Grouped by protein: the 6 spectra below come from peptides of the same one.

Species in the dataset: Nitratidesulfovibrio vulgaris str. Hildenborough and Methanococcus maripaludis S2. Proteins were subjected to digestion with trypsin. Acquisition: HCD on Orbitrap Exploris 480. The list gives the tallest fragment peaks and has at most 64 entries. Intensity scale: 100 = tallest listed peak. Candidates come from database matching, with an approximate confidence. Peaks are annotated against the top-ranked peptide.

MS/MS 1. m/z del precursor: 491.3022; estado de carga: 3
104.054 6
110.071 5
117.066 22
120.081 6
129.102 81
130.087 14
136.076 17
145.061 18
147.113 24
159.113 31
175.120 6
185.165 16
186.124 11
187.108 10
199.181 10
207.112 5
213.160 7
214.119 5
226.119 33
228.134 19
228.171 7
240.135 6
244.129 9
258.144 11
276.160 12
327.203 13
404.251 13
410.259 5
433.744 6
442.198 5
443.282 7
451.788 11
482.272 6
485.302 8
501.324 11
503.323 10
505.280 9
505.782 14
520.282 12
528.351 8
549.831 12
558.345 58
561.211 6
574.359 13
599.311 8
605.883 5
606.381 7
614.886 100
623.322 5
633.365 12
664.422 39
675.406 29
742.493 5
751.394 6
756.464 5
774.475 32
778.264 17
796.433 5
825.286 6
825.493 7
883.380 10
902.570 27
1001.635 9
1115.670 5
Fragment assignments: 147.113 (y1 +K); 276.160 (y2 +E); 404.251 (y3 +K); 503.323 (y4 +V); 574.359 (y5 +A); 675.406 (y6 +T); 774.475 (y7 +V); 902.570 (y8 +K); 451.788 (y8(2+)); 1001.635 (y9 +V); 501.324 (y9(2+)); 1115.670 (y10 +N); 558.345 (y10(2+)); 614.886 (y11(2+) +I); 410.259 (y11(3+)); 664.422 (y12(2+) +V); 443.282 (y12(3+)); 145.061 (b2 +GS); 244.129 (b3 +V); 129.102 (y1-H2O); 130.087 (y1-NH3); 258.144 (y2-H2O); 756.464 (y7-H2O); 549.831 (y10-NH3(2+)); 605.883 (y11-H2O(2+)); 226.119 (b3-H2O); 117.066 (a2); 485.302 (parent-H2O(3+)); 159.113 (int(SV-CO)); 185.165 (int(VI-CO)); 186.124 (int(NV-CO)); 187.108 (int(SV)); 213.160 (int(VI)); 214.119 (int(NV)); 228.134 (int(IN)); 228.171 (int(VK)); 327.203 (int(VIN)); 606.381 (y11-H2O(2+) isotope)
First choice: GSVINVKVTAVKEK
Certainty: very strong

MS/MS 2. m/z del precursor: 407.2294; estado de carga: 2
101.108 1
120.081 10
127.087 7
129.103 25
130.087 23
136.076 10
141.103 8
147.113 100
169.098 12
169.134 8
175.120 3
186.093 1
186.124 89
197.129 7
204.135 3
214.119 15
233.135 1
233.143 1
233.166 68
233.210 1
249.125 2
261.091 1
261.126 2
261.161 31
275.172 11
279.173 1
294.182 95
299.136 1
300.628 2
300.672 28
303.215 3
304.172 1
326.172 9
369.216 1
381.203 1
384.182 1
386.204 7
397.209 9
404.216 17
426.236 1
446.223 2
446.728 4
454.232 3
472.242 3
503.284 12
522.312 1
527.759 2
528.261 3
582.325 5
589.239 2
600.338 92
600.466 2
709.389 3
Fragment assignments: 147.113 (y1 +K); 204.135 (y2 +G); 275.172 (y3 +A); 404.216 (y4 +E); 503.284 (y5 +V); 600.338 (y6 +P); 300.672 (y6(2+)); 214.119 (b2 +NV); 129.103 (y1-H2O); 130.087 (y1-NH3); 386.204 (y4-H2O); 582.325 (y6-H2O); 186.124 (a2); 169.134 (int(VP-CO)); 197.129 (int(VP)); 326.172 (int(PVE)); 397.209 (int(PVEA)); 454.232 (int(PVEAG)); 101.108 (imm K)
First choice: NVPVEAGK
Certainty: very strong

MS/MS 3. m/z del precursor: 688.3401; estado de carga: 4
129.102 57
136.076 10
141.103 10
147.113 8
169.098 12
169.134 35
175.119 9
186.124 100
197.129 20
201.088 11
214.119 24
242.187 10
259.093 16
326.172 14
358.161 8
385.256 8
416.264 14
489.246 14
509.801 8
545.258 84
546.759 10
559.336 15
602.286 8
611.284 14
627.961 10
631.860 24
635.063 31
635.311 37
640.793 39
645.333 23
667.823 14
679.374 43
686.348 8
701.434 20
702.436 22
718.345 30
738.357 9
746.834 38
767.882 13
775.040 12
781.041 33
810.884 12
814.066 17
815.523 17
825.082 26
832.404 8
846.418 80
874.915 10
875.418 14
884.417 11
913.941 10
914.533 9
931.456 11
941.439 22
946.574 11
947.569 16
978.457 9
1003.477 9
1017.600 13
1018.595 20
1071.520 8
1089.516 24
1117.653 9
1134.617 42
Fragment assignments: 175.119 (y1 +R); 416.264 (y4 +GIA); 645.333 (y7 +GGD); 489.246 (y10(2+) +M(+15.99)GK); 546.759 (y11(2+) +D); 611.284 (y12(2+) +E); 667.823 (y13(2+) +I); 718.345 (y14(2+) +T); 767.882 (y15(2+) +V); 832.404 (y16(2+) +E); 913.941 (y17(2+) +Y); 978.457 (y18(2+) +E); 781.041 (y22(3+)); 814.066 (y23(3+) +V); 846.418 (y24(3+) +P); 635.063 (y24(4+)); 214.119 (b2 +NV); 686.348 (y14-CH4SO(2+)); 186.124 (a2); 326.172 (int(PVE)); 358.161 (int(IED)); 136.076 (imm Y); 635.311 (y24(4+) isotope)
First choice: NVPVEAGKEYEVTIEDM(+15.99)GKGGDGIAR
Certainty: very strong

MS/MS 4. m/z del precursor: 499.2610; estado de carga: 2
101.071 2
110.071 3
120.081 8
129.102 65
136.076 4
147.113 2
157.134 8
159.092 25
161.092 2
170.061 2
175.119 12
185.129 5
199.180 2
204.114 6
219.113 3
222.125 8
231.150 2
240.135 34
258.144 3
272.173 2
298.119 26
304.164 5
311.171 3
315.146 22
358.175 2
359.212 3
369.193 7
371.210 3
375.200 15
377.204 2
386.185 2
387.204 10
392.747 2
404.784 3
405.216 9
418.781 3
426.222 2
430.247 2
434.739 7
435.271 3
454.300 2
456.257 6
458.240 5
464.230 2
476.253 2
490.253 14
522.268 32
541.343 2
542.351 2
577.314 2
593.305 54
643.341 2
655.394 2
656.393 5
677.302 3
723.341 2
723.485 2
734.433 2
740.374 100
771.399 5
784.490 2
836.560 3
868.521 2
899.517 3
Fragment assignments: 175.119 (y1 +R); 304.164 (y2 +E); 375.200 (y3 +A); 522.268 (y4 +F); 593.305 (y5 +A); 740.374 (y6 +F); 434.739 (y7(2+) +K); 258.144 (b2 +EK); 405.216 (b3 +F); 476.253 (b4 +A); 358.175 (y3-NH3); 723.341 (y6-NH3); 426.222 (y7-NH3(2+)); 240.135 (b2-H2O); 387.204 (b3-H2O); 458.240 (b4-H2O); 490.253 (parent-H2O(2+)); 219.113 (int(FA)); 120.081 (imm F)
First choice: EKFAFAER
Certainty: very strong

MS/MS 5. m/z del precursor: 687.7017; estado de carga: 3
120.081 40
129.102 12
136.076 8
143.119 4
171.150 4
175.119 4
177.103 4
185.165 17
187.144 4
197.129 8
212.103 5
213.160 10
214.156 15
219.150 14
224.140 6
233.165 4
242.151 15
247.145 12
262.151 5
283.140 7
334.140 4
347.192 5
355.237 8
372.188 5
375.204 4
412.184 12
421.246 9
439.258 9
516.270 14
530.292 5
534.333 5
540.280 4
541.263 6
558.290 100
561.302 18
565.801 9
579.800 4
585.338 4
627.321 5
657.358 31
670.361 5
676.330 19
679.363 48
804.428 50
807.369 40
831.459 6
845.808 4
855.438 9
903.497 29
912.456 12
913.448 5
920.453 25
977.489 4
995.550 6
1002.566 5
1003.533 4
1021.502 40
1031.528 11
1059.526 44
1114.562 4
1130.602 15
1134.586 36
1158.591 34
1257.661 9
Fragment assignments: 347.192 (y3 +AEK); 558.290 (y5 +PN); 657.358 (y6 +V); 804.428 (y7 +F); 903.497 (y8 +V); 1002.566 (y9 +V); 831.459 (y15(2+)); 627.321 (b7); 855.438 (b9 +ID); 912.456 (b10 +G); 1059.526 (b11 +F); 1158.591 (b12 +V); 579.800 (b12(2+)); 1257.661 (b13 +V); 129.102 (y1-H2O); 540.280 (y5-H2O); 541.263 (y5-NH3); 1031.528 (a11); 1130.602 (a12); 197.129 (int(VP)); 212.103 (int(PN)); 219.150 (int(FV-CO)); 242.151 (int(GIA)); 247.145 (int(FV)); 283.140 (int(PNA)); 412.184 (int(PNAE)); 120.081 (imm F)
First choice: GGDGIARIDGFVVFVPNAEK
Certainty: very strong

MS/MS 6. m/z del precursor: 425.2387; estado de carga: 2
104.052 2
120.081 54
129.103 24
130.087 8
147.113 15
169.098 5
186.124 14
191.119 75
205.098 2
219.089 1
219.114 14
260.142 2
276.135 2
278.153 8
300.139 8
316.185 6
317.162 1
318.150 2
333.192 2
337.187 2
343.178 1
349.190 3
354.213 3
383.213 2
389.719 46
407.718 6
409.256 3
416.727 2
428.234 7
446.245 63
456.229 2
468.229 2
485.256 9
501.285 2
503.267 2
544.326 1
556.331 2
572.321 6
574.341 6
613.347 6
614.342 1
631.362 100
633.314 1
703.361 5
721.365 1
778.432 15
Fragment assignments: 147.113 (y1 +K); 278.153 (y2 +M); 349.190 (y3 +A); 446.245 (y4 +P); 574.341 (y5 +K); 631.362 (y6 +G); 316.185 (y6(2+)); 778.432 (y7 +F); 389.719 (y7(2+)); 219.114 (b2 +AF); 276.135 (b3 +G); 501.285 (b5 +KP); 572.321 (b6 +A); 703.361 (b7 +M); 129.103 (y1-H2O); 130.087 (y1-NH3); 260.142 (y2-H2O); 428.234 (y4-H2O); 343.178 (b7-H2O(2+)); 191.119 (a2); 544.326 (a6); 416.727 (parent-NH3(2+)); 169.098 (int(PA)); 186.124 (int(GK)); 205.098 (int(FG)); 300.139 (int(PAM)); 333.192 (int(FGK)); 354.213 (int(GKPA)); 104.052 (imm M); 120.081 (imm F)
First choice: AFGKPAMK
Certainty: very strong

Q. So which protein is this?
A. TRAM domain-containing protein (MMP0076, Q6M142, Methanococcus maripaludis).

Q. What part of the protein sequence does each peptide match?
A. AFGKPAMK (2-9), NVPVEAGK (10-17), NVPVEAGKEYEVTIEDMGKGGDGIAR (10-35), GGDGIARIDGFVVFVPNAEK (29-48), GSVINVKVTAVKEK (49-62), EKFAFAER (61-68).

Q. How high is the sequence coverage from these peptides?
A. They account for 67 of the protein's 69 residues (97%).